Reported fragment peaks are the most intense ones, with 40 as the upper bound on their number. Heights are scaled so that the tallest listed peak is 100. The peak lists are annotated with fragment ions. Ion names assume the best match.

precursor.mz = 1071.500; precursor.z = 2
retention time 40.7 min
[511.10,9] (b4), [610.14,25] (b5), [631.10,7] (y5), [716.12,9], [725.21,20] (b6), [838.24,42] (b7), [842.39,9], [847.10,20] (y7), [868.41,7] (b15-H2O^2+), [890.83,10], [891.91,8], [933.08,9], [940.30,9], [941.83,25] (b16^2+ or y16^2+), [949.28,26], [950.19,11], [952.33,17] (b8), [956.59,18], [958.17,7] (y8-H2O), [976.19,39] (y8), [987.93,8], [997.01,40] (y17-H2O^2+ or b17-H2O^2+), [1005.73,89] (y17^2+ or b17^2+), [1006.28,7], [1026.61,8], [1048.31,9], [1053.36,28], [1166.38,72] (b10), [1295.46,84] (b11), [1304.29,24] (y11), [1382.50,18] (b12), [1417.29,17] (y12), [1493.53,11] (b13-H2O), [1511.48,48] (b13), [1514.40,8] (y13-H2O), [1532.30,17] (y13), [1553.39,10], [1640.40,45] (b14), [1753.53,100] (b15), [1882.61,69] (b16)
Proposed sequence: MEHLVDINDVESEEIEQL - 0.99
Chemical formula: C90H144N22O36S
Monoisotopic mass: 2140.9834 Da
Explained intensity: 83%
Bonds covered: 12 of 17
Precursor neutral mass: 2140.985 Da
Specificity: one end was not made by the enzyme

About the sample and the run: Organisms in this study: Halobacterium salinarum and Homo sapiens. Sample conditions: strain: NRC-1; material: gas vesicle-depleted cell lysate; medium: complex Halobacterium medium with trace metals (CM+). The proteins underwent trypsin digestion. Spectra were recorded on LTQ Orbitrap using CID fragmentation. Fragment masses are of low resolution, good to about 0.5 m/z.